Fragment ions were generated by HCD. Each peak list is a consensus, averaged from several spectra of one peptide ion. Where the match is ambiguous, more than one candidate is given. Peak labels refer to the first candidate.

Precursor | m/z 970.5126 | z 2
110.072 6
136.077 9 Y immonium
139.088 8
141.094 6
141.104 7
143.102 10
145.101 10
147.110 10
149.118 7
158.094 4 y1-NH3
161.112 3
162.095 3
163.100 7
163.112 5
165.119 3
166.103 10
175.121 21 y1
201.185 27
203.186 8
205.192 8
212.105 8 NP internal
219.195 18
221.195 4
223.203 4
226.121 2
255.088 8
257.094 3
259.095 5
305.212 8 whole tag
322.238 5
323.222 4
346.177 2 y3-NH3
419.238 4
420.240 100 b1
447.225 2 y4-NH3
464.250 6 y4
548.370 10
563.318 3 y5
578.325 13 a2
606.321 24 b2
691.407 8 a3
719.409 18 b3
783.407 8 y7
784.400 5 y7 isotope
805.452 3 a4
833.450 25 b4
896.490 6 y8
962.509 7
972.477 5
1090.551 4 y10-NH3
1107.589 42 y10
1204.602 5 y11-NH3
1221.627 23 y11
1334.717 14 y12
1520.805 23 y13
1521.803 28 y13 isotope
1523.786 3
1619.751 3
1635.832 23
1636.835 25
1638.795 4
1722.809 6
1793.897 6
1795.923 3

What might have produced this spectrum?
[iTRAQ8plex]-DWLNPNLGYVTTSR
Probability correct: 0.99

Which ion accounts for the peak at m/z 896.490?
The peak at m/z 896.490 belongs to y8, i.e. the last 8 residues (LGYVTTSR), charge 1+.